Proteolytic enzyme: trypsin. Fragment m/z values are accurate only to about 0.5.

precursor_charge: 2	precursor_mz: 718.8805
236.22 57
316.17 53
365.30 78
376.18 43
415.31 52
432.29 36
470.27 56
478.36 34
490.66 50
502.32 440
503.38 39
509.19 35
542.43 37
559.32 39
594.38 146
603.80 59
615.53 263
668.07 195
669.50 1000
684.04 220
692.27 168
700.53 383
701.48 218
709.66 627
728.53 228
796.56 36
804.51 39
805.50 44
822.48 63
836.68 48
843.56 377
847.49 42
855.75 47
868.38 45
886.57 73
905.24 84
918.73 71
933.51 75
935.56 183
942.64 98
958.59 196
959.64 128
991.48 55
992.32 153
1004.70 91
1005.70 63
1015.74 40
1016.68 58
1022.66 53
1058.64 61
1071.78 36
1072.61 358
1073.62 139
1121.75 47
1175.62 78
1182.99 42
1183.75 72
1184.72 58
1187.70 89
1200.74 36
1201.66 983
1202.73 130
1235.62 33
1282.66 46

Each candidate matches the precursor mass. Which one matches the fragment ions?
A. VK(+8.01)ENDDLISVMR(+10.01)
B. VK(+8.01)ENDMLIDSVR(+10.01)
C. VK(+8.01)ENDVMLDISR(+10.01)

A, which is VK(+8.01)ENDDLISVMR(+10.01). Matching b and y ions: 18 for A, 8 for B and 8 for C.

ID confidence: 0.99
Assignments: b(2) (236.22) | y(2) (316.17) | b(3) (365.30) | y(3) (415.31) | y(4) (502.32) | y(4) isotope (503.38) | b(5) (594.38) | y(5) (615.53) | y(11)^2+ (669.50) | precursor-H2O^2+ (709.66) | y(6) (728.53) | b(7)-H2O (804.51) | b(7)-NH3 (805.50) | b(7) (822.48) | y(7) (843.56) | b(8) (935.56) | y(8) (958.59) | y(8) isotope (959.64) | b(9)-H2O (1004.70) | b(9) (1022.66) | y(9) (1072.61) | y(9) isotope (1073.62) | b(10) (1121.75) | y(10) (1201.66) | y(10) isotope (1202.73) | b(11)-NH3 (1235.62)